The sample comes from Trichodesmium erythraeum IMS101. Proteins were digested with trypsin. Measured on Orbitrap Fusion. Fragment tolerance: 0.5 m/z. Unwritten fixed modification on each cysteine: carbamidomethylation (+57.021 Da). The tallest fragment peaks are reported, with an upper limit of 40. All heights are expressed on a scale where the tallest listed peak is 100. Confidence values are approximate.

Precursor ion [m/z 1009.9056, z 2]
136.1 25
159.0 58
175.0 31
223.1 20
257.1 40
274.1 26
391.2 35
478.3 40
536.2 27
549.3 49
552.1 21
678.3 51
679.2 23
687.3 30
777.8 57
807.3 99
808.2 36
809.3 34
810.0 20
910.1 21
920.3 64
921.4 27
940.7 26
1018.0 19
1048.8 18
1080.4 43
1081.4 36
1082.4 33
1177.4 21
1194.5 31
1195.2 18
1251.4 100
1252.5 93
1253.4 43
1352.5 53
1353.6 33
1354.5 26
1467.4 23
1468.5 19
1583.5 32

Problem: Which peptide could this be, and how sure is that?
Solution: WSYDDTGNCLEEASSER
Assignment confidence: confident
Next best: none in contention

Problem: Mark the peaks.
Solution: 136.1 [immonium Y], 175.0 [y1], 274.1 [b2], 391.2 [y3], 478.3 [y4], 549.3 [y5], 552.1 [b4], 678.3 [y6], 679.2 [y6 isotope], 807.3 [y7], 808.2 [y7 isotope], 920.3 [y8], 921.4 [y8 isotope], 1080.4 [y9], 1081.4 [y9 isotope], 1177.4 [y10-NH3], 1194.5 [y10], 1251.4 [y11], 1252.5 [y11 isotope], 1352.5 [y12], 1353.6 [y12 isotope], 1467.4 [y13], 1468.5 [y13 isotope]

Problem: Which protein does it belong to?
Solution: MobA-like NTP transferase domain-containing protein (Tery_3106, Q10ZT5), residues 136 to 152.

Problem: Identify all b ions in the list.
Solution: b2 and b4.